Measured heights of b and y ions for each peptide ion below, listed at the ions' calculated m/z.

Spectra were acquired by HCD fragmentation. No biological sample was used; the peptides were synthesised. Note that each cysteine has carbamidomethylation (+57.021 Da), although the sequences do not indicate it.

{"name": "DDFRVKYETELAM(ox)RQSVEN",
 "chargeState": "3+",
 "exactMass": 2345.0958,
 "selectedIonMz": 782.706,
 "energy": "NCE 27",
 "mass_to_charge": [133.061,262.103,361.172,462.732,527.254,534.231,576.262,577.777,633.299,642.299,698.841,732.363,734.359,761.394,879.399,885.928,949.957,950.436,984.994,993.473,1043.007,1053.500,1063.520,1107.528],
 "height": [100,48,14,5,19,14,10,19,24,38,33,19,19,76,29,14,24,62,14,38,100,10,24,95],
 "label": ["y1","y2","y3","b7++","b8++","b4","y5","b9++","b5","b10++","b11++","y6","b12++","b6","y7","b14++","b15++","y8","y16++","b16++","b17++","b8","y9","b18++"]}

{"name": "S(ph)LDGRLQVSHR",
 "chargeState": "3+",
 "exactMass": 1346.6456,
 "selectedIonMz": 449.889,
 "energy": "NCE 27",
 "mass_to_charge": [175.119,399.210,476.775,498.278,534.289,590.831],
 "height": [2,6,28,5,100,17],
 "label": ["y1","y3","y8++","y4","y9++","y10++"]}

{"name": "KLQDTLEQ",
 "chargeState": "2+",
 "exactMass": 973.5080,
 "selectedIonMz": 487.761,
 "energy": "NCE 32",
 "mass_to_charge": [147.076,242.186,276.119,370.245,389.203,485.272,586.320,699.404,828.446],
 "height": [100,2,7,11,3,15,19,30,25],
 "label": ["y1","b2","y2","b3","y3","b4","b5","b6","b7"]}